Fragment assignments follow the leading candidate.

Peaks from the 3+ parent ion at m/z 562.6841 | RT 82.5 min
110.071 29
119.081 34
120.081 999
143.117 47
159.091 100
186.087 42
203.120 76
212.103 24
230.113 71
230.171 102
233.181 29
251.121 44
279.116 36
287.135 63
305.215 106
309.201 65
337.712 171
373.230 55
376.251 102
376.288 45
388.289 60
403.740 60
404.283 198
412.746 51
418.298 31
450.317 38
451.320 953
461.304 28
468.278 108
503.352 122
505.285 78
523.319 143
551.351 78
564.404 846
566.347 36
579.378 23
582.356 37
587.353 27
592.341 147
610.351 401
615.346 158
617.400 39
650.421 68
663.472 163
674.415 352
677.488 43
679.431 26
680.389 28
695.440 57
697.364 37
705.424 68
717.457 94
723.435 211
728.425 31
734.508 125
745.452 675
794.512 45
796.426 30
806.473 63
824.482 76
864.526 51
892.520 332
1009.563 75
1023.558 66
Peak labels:
ion	m/z
imm(F)	120.08
internal FM-CO	251.12
internal FM	279.12
intact tag	305.22
a1	376.29
b1	404.28
y1	451.32
b2	503.35
y2	564.40
y8++	592.34
b3	617.40
y3	663.47
b4	674.42
a5	717.46
b5-NH3	728.43
b5	745.45
y4	794.51
a6	864.53
b6	892.52
b7	1023.56
Call: [TMTpro]-VVNGAFMVLK[TMTpro]
Confidence: 90%
Modifications: a TMTpro tag on the N-terminus and a TMTpro tag on K10
Calculated mass: 1685.0195 Da
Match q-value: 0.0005
Precursor neutral mass: 1685.030 Da

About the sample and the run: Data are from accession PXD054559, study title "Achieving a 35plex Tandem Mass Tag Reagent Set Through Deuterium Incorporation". Derived from Homo sapiens. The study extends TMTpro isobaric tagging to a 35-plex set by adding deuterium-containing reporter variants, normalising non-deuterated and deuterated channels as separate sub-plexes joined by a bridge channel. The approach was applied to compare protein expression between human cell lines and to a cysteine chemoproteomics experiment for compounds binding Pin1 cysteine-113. Proteins were cut into peptides with trypsin. The technique used to fragment the peptides was HCD.